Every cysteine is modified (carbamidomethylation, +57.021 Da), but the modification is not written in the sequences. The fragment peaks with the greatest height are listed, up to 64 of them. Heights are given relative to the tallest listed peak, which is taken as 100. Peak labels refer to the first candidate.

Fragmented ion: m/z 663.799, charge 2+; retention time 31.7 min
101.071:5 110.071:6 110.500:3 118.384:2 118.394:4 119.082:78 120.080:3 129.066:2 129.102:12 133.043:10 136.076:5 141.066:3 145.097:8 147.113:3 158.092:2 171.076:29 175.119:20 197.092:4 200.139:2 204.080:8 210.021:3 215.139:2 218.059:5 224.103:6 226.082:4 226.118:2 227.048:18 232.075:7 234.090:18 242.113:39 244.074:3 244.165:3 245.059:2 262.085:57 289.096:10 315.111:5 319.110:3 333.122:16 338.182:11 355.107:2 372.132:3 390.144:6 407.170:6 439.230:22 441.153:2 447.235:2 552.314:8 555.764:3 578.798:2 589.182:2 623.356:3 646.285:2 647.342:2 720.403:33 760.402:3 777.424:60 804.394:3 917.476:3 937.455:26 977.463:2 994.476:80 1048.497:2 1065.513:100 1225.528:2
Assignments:
101.07 int. AG-CO
129.07 int. AG
133.04 immonium C(cam)
136.08 immonium Y
158.09 y1-NH3
175.12 y1
204.08 int. CA-CO
215.14 int. LT
218.06 int. GC
226.12 int. GPA
232.08 int. CA
234.09 a2
244.07 b2-H2O
262.09 b2
289.10 int. CAG
315.11 b3-H2O
333.12 b3
338.18 y2
372.13 b4-H2O
390.14 b4
439.23 y3
552.31 y4
589.18 b6-H2O
623.36 y5
720.40 y6
760.40 y7-NH3
777.42 y7
937.46 y8
994.48 y9
1048.50 y10-NH3
1065.51 y10
Best candidate: TCAGCGPALTYR (confidence 99%)
Chemical formula: C54H87N17O18S2
Intensity explained: 67%
Stretches of unproven order: T1-C2

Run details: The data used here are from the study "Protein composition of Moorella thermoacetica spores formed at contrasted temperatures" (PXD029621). The sample was obtained from Moorella thermoacetica ATCC 39073. Sample details: strain: ATCC 39073; material: spores; treatment: sporulation at 55 °C; medium: meat liver agar; extract: total spore protein extract. Proteins were digested with trypsin. Precursors were fragmented using HCD; instrument: Exactive Plus.